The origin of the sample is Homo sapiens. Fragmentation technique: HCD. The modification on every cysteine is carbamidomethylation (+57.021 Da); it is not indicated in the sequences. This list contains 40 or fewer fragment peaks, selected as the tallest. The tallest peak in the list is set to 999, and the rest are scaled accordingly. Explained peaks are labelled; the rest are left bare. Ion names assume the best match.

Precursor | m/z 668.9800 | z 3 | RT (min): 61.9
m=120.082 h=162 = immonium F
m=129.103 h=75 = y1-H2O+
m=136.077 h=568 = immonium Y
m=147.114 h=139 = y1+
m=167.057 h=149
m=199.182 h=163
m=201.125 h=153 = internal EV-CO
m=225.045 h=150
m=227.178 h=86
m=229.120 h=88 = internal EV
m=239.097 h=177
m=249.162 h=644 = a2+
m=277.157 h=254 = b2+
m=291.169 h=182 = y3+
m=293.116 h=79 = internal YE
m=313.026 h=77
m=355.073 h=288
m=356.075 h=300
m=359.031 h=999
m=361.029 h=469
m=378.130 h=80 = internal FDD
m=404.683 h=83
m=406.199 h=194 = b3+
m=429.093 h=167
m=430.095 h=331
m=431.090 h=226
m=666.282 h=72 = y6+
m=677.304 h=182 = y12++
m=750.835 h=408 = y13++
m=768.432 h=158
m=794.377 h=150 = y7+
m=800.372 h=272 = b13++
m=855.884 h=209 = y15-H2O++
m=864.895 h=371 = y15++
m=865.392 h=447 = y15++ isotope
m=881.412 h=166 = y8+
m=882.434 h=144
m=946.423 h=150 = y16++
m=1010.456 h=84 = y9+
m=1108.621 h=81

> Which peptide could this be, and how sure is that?
LYEVFDDLESKMEDSGK (0.99)

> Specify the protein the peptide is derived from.
Protein FAM118B (FAM118B, Q9BPY3), residues 127 to 143.

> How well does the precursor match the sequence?
Referenced to the computed m/z of 668.9751, the error is +7.4 ppm.